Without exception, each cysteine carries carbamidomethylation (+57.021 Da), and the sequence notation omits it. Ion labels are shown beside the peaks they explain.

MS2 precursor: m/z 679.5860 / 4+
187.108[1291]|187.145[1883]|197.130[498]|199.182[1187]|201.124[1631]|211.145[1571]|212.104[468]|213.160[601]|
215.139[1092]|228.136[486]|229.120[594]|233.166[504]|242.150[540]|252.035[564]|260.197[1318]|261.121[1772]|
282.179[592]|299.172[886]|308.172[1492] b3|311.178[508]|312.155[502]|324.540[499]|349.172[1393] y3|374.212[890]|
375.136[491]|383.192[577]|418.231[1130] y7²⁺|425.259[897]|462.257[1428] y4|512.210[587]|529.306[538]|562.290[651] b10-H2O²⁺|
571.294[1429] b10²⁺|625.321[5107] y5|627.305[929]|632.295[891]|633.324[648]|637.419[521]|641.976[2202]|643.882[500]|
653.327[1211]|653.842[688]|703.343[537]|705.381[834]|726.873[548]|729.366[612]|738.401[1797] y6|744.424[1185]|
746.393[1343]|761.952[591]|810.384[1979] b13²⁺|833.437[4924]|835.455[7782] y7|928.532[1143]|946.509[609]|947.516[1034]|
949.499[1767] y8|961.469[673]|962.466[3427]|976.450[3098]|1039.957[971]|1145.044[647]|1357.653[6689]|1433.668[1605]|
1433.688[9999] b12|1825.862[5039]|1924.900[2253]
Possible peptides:
#1 GLHYGLYHSLYEWFNPLYLSDK (confidence 90%)
Formula: C132H179N29O34 | Precursor mass error: -0.7 ppm | Matched intensity: 34% | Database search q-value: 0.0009 | Protein: Alpha-L-fucosidase (fuca1.1, Q7ZW80) | Taxon: Danio rerio | Neutral mass: 2714.315 Da

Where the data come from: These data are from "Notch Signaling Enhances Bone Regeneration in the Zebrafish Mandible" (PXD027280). Species sampled: Danio rerio. Conditions of this sample: material: regenerating mandible tissue. Proteolysis was carried out with trypsin. The instrument used was Q Exactive HF. Charge deconvolution was applied to those fragments whose charge was readable.